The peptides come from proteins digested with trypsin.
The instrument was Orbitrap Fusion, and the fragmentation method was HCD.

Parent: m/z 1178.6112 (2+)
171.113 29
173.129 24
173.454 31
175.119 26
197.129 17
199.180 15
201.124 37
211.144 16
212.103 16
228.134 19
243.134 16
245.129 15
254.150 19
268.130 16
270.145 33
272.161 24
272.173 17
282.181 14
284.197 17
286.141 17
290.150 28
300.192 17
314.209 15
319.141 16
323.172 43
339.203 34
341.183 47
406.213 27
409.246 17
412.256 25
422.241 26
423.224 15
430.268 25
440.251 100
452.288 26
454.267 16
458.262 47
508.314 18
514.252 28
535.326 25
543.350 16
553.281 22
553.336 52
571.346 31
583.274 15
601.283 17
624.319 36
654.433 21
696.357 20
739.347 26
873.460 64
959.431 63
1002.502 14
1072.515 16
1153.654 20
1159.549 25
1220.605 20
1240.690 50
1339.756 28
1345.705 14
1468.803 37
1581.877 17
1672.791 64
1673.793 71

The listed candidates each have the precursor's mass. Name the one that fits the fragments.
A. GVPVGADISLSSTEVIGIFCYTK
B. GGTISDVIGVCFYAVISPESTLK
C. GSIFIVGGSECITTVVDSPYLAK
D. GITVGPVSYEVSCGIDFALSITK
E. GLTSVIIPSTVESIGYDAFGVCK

GLTSVIIPSTVESIGYDAFGVCK (E). b and y ion matches: 2 for A, 1 for B, 0 for C, 2 for D and 12 for E.

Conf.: 0.99
Annotation:
ion	m/z
b5-18	440.251
y16+i	1673.793
y16	1672.791
y9	959.431
b6-18	553.336
b5	458.262
b4-18	341.183
y6	624.319
b6	571.346
b2	171.113
int PSTVE	514.252
y4	406.213
y7	739.347
y11	1159.549
a5	430.268
b3	272.161
y5	553.281
b3-18	254.150
int PST	286.141
int PSTVES	601.283
int SVI	300.192
a6	543.350
int PST-18	268.130
y10	1072.515
int SVI-18	282.181